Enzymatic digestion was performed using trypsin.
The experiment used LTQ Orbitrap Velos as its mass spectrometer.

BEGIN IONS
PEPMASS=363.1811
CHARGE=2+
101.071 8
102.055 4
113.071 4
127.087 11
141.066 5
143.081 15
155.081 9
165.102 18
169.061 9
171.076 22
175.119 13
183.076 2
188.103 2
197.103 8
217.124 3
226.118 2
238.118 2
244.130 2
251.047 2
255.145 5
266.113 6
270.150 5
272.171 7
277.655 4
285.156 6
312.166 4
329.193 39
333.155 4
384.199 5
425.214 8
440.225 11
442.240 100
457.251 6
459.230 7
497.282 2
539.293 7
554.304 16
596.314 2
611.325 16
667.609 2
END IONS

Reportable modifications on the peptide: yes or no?
Affirmative: oxidation on P4.

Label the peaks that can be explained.
* 175.119 = y1+ +R
* 272.171 = y2+ +P
* 329.193 = y3+ +G
* 442.240 = y4+ +P(+15.99)
* 539.293 = y5+ +P
* 270.150 = y5++
* 596.314 = y6+ +G
* 255.145 = y2-NH3+
* 312.166 = y3-NH3+
* 425.214 = y4-NH3+
* 169.061 = b2-H2O+
* 266.113 = b3-H2O+
* 102.055 = a1+
* 127.087 = GP-CO internal
* 143.081 = P(+15.99)G-CO internal
* 155.081 = GP internal
* 171.076 = P(+15.99)G internal

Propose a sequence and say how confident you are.
EGPP(+15.99)GPR
Est. probability: 90%

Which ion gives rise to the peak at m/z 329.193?
You are looking at y3+ at m/z 329.193, which corresponds to the last 3 residues (GPR), charge 1+.